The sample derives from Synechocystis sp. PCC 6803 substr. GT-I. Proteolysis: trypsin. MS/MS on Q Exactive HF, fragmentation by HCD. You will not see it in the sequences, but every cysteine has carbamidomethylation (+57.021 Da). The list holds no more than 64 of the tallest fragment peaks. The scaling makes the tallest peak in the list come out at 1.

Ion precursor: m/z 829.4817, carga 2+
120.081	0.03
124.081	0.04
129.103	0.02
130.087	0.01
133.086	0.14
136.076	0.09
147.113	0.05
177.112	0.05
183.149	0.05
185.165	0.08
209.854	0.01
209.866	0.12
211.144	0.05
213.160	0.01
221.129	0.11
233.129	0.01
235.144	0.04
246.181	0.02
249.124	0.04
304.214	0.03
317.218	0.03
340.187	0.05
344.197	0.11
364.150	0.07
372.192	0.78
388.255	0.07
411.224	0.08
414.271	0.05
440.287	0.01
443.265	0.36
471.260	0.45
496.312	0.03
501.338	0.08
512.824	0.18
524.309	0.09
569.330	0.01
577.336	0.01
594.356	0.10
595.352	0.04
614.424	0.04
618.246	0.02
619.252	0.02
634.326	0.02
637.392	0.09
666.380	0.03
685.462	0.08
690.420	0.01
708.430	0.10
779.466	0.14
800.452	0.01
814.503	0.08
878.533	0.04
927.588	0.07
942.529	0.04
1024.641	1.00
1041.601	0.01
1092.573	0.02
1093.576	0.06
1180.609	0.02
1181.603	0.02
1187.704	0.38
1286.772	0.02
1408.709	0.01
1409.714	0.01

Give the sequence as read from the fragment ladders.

The uncharged mass of the precursor at m/z 829.4817 (2+) is 1656.949 Da.

y ions: C-terminus first, starting mass water plus a proton (19.018):
y1 147.113: +128.095 = K
y2 246.181: +99.068 = V
y3 317.218: +71.037 = A
y4 388.255: +71.037 = A
y5 501.338: +113.083 = L/I
y6 614.424: +113.086 = L/I
y7 685.462: +71.038 = A
y8 814.503: +129.041 = E
y9 927.588: +113.085 = L/I
y10 1024.641: +97.053 = P
y11 1187.704: +163.063 = Y
y12 1286.772: +99.068 = V
Mass difference, last y ion to MH+: 371.18 = a stretch of undetermined residues

Take a proton (1.007) as the start and read the b series from the N-terminus:
b? 372.192: +371.185 = a stretch of undetermined residues
b? 471.260: +99.068 = V
b? 634.326: +163.066 = Y

Sequence with mass gaps: [371.185]VYPLEALLAAVK. I and L are not distinguished.

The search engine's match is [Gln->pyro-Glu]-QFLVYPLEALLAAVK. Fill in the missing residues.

Gap 371.185 -> [Gln->pyro-Glu]-QFL (371.185)
Its calculated mass is 1656.949 Da, and the precursor gives 1656.949.

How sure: 0.99
Peak annotations: {"y1": 147.113, "y2": 246.181, "y3": 317.218, "y4": 388.255, "y5": 501.338, "y6": 614.424, "y7": 685.462, "y8": 814.503, "y9": 927.588, "y10": 1024.641, "y10(2+)": 512.824, "y11": 1187.704, "y11(2+)": 594.356, "y12": 1286.772, "b3": 372.192, "b4": 471.260, "b5": 634.326, "y1-18": 129.103, "y1-17": 130.087, "a3": 344.197, "a4": 443.265, "internal PL-28": 183.149, "internal LV-28": 185.165, "internal PL": 211.144, "internal LV": 213.160, "internal PLE": 340.187, "internal PLEA": 411.224, "internal PLEAL": 524.309, "internal PLEALL": 637.392, "immonium F": 120.081, "immonium Y": 136.076}